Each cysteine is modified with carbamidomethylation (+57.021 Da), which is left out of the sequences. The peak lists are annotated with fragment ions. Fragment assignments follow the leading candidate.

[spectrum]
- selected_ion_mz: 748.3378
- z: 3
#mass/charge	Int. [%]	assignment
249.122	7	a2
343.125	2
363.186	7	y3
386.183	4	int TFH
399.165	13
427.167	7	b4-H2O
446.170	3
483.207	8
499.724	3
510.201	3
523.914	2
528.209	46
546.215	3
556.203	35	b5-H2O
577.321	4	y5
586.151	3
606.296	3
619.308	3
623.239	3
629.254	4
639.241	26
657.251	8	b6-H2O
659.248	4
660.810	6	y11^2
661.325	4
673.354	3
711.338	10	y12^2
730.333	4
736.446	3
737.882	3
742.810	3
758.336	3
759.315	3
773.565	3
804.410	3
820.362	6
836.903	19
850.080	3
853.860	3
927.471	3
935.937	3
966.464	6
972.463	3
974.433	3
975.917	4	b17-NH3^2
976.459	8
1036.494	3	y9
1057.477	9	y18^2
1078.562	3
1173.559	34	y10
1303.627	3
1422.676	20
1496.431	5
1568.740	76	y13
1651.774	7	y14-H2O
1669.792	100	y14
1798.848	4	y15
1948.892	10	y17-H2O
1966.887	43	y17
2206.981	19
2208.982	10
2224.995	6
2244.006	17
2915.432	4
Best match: EFN(-nh3)AETFTFHADICTLSEK
Reliability: 70%
Neutral mass: 2241.992 Da

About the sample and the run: The sample comes from Homo sapiens. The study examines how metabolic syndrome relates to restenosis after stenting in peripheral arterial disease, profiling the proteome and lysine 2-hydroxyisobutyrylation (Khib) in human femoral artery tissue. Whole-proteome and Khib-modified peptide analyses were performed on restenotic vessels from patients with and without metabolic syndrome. Peptides were produced with trypsin as the protease. Measurements were performed with timsTOF Pro as the instrument. The peak lists were processed by MaxQuant, which moves fragments of known charge to their 1+ m/z.